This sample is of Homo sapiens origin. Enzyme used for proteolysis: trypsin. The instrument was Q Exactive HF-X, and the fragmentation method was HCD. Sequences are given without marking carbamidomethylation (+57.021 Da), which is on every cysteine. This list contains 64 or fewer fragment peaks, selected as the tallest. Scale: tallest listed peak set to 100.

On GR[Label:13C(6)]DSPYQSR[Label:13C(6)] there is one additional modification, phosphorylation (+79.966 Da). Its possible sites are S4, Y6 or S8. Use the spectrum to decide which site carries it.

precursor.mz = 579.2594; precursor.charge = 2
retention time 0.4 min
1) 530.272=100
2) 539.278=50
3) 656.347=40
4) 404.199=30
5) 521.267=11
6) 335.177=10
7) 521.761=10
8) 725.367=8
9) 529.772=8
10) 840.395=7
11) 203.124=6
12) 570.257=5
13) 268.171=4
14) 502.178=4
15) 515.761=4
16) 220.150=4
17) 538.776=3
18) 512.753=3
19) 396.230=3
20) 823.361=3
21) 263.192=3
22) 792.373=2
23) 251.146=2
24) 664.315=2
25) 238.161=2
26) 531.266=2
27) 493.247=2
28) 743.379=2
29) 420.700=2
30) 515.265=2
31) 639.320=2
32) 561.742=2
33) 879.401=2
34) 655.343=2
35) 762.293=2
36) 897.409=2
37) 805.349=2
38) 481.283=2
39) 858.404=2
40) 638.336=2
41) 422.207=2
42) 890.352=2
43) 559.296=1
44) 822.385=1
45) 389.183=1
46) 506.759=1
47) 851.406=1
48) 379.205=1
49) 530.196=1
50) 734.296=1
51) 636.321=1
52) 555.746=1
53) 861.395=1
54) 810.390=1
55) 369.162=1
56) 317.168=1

When tested against b4 at 502.178, y4 at 559.296 and y5 at 656.347, the placement at S4 holds and the placement at Y6 does not. Looking at y2 at 268.171, b4 at 502.178 and y5 at 656.347, the match is with S4, not with S8. The position is S4, as in GR[Label:13C(6)]DS[Phospho]PYQSR[Label:13C(6)].

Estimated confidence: 0.99
Annotation:
268.171 → y2
396.230 → y3
559.296 → y4
656.347 → y5
220.150 → b2
335.177 → b3
502.178 → b4
762.293 → b6
890.352 → b7
251.146 → y2-17
379.205 → y3-17
638.336 → y5-18
639.320 → y5-17
725.367 → y6-98
840.395 → y7-98
420.700 → y7-98^2
203.124 → b2-17
317.168 → b3-18
404.199 → b4-98
664.315 → b6-98
792.373 → b7-98
879.401 → b8-98
734.296 → a6
530.272 → precursor-98^2
570.257 → precursor-18^2
389.183 → internal-PYQ